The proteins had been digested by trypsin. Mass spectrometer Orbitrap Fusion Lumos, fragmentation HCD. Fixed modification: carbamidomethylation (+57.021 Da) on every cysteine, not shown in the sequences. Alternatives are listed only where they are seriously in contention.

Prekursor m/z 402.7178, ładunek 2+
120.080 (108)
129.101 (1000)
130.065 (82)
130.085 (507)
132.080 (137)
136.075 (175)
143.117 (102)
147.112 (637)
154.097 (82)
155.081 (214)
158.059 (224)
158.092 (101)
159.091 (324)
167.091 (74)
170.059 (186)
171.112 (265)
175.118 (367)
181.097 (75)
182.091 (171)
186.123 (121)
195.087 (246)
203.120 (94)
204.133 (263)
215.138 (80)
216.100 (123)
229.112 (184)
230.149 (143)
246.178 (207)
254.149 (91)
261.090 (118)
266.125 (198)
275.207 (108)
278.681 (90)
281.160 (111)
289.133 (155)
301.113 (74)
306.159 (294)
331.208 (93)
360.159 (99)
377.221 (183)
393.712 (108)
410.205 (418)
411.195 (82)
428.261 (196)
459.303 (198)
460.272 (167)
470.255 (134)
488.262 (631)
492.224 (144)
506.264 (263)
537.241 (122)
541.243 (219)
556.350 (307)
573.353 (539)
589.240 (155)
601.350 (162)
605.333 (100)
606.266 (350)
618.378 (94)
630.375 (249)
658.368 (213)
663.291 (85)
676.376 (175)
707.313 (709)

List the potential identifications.
1) QAVEMVK - 99%

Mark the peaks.
y1-18 (129.101); y1-17 (130.085); y1 (147.112); b2-18 (182.091); y2 (246.178); b3-18 (281.160); internal-VEM (360.159); y3 (377.221); p-18(2+) (393.712); b4-18 (410.205); b4-17 (411.195); y4-18 (488.262); y4 (506.264); b5-18 (541.243); y5 (605.333); y6-18 (658.368); y6 (676.376)

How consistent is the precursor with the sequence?
The calculated m/z equals 402.7178; accordingly, the error equals -0.1 ppm.